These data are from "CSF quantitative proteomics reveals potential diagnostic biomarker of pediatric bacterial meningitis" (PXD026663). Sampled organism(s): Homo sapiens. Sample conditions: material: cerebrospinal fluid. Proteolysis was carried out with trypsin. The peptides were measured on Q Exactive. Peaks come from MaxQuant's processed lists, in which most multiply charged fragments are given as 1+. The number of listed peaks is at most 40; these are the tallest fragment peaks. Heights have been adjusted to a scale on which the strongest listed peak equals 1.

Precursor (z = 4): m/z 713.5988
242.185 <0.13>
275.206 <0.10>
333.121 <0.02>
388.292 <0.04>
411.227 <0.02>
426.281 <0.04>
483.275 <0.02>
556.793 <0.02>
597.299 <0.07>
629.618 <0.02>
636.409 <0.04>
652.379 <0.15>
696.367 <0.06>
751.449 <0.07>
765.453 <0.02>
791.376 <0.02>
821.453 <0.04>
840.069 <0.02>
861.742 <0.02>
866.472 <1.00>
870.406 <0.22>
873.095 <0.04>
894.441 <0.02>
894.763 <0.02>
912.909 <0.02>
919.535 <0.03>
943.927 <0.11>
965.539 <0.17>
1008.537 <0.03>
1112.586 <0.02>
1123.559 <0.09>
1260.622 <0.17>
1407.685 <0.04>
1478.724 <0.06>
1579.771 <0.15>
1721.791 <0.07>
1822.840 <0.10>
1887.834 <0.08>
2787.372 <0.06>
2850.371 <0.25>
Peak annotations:
mz,ion
275.21,y2+ +KK
388.29,y3+ +L
636.41,y5+ +TF
765.45,y6+ +E
1008.54,y8+ +NE
1123.56,y9+ +D
1260.62,y10+ +H
1407.69,y11+ +F
1478.72,y12+ +A
1579.77,y13+ +T
870.41,y14++ +C[+57.0215]
943.93,y15++ +M[+15.9949]
629.62,y15+++
894.44,y22+++
426.28,b3+ +[+57.0215]-LVR
652.38,b5+ +PE
751.45,b6+ +V
866.47,b7+ +D
965.54,b8+ +V
483.28,b8++
1112.59,b9+ +M[+15.9949]
556.79,b9++
1721.79,y14-H2O+
1822.84,y15-CH4SO+
242.19,a2+
333.12,int C[+57.0215]TA
Matches: {"[+57.0215]-LVRPEVDVM[+15.9949]C[+57.0215]TAFHDNEETFLKK": "very likely, 85%"}
Elemental formula: C124H195N33O40S2
Calculated mass: 2850.3681 Da
Error: -0.7 ppm
Share of listed intensity explained: 80%
Cleavages seen: 17 of 22
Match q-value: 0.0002
From protein: Albumin (ALB, P02768)
Protein's organism: Homo sapiens
Observed mass: 2850.366 Da
Residues the ladder does not order: V2-R3, P4-E5, N16-E17, T19-F20